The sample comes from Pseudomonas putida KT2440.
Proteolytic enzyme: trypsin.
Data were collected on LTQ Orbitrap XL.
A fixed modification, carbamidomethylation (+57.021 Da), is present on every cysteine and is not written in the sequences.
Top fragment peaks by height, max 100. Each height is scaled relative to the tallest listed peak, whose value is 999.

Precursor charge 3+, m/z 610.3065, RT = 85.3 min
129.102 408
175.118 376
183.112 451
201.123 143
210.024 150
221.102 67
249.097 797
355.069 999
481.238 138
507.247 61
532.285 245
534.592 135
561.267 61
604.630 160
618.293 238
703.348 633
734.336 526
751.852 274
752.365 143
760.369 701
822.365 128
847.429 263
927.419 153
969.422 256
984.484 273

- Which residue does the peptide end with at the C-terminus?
  Arginine, R.

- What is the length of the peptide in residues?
  The peptide has 16 residues.

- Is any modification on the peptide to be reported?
  Yes, specifically cyclisation to pyroglutamate on the N-terminus.

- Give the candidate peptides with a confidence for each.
  (-17.03)-QVVNGLNHHLSDTQQR (confidence 99%)

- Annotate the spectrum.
  y1 175.118
a2 183.112
internal-LS 201.123
b5 481.238
y13^3 507.247
y4 532.285
y9^2 561.267
precursor-NH3^3 604.630
y10^2 618.293
y12^2 703.348
y6 734.336
y13-NH3^2 751.852
y13^2 760.369
y7 847.429
y8 984.484